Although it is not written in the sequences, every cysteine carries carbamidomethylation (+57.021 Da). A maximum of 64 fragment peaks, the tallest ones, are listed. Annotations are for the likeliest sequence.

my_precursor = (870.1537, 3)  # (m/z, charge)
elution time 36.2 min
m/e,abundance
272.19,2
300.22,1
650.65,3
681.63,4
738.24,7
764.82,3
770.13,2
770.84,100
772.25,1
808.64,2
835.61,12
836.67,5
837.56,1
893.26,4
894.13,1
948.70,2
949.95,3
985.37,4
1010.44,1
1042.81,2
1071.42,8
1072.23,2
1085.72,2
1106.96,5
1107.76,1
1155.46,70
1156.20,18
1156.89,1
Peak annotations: y8 (835.61) | y9 (948.70) | y10 (1085.72) | y12^2+ (650.65) | y16^2+ (893.26) | y17^2+ (949.95) | y18^2+ (985.37) | y20^2+ (1071.42) | y21^2+ (1106.96) | y21^3+ (738.24) | y22^2+ (1155.46) | y22^3+ (770.84) | b2 (300.22)
Call: WLPAGDALLQMITIHLPSPVTAQK[+8.0142]
Posterior probability: 99%
Could also be: nothing close
PTMs: a heavy SILAC label on K24
Chemical formula: C114[13C]6H194N28[15N]2O32S
Error: +2.1 ppm
Explained intensity: 83%
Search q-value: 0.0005
Protein: Elongation factor 2 (Eef2, P58252)
Position in protein: 343-366
Observed mass: 2607.439 Da
Order not shown by the fragments: W1-L2, G5-D6, L9-I12, T13-I14, P17-K24

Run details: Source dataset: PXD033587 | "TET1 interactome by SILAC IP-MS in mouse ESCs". The material is from Mus musculus. Conditions of this sample: material: embryonic stem cells; silac mix: empty vector IP (light) vs Tet1 FLAG IP (heavy). Proteins were proteolysed with trypsin. Spectra were recorded on LTQ Orbitrap Velos using CID fragmentation. Fragment m/z values are accurate only to about 0.5.